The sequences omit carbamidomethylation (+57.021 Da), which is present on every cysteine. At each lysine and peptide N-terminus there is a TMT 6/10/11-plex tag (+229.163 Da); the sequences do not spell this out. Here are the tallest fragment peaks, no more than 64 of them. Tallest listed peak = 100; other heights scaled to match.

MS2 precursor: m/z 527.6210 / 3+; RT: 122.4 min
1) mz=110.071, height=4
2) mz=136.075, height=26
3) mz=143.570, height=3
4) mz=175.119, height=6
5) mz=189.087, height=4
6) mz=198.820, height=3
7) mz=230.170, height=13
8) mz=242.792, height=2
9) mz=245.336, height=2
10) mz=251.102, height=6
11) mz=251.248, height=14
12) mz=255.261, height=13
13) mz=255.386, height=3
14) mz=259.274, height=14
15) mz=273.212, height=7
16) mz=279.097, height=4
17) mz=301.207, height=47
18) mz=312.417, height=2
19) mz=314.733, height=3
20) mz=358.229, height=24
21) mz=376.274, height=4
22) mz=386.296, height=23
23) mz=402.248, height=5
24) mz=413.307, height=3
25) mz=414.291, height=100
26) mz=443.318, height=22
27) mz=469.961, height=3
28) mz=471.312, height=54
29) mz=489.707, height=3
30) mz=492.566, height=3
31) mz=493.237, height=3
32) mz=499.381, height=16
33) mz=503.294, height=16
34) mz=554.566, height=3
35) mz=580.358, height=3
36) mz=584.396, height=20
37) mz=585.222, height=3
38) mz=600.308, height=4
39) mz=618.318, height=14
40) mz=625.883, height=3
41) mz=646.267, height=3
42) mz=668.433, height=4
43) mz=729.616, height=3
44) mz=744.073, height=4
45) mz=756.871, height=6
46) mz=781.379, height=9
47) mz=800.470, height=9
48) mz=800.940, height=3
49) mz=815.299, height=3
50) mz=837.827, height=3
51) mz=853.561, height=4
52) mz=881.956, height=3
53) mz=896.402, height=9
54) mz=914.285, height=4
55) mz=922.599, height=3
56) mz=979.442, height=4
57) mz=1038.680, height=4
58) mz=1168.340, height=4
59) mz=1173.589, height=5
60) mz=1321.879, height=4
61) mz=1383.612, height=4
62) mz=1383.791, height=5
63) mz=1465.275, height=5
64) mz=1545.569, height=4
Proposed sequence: AGLLTDYDTQVR 99%
Modifications: only the fixed ones | Mass error: +0.2 ppm | Backbone bonds with an ion: 10 of 11 | Source protein: Mitochondria-eating protein (MGAL_10B062351, A0A8B6E895) | Residues: 190-201 | Precursor neutral mass: 1579.841 Da
Fragment assignments: 471.312 (b3), 301.207 (b1), 136.075 (imm. Y), 358.229 (b2), 443.318 (a3), 584.396 (b4), 503.294 (y4), 618.318 (y5), 230.170 (whole tag), 781.379 (y6), 896.402 (y7), 800.470 (b6), 273.212 (a1), 175.119 (y1), 251.102 (internal-DY-CO), 402.248 (y3), 279.097 (internal-DY), 979.442 (y8-H2O), 600.308 (y5-H2O)

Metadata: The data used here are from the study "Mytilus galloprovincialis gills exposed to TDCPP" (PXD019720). In terms of species, the sample is from Mytilus galloprovincialis. Sample details: run type: fraction series; material: gills; mixed conditions: control, solvent control (acetone) and TDCPP 10 µg/L at 7 and 28 days; extract: high pH reversed-phase peptide fraction; fraction: fraction 4. Digested with trypsin. Data acquired on LTQ Orbitrap Elite.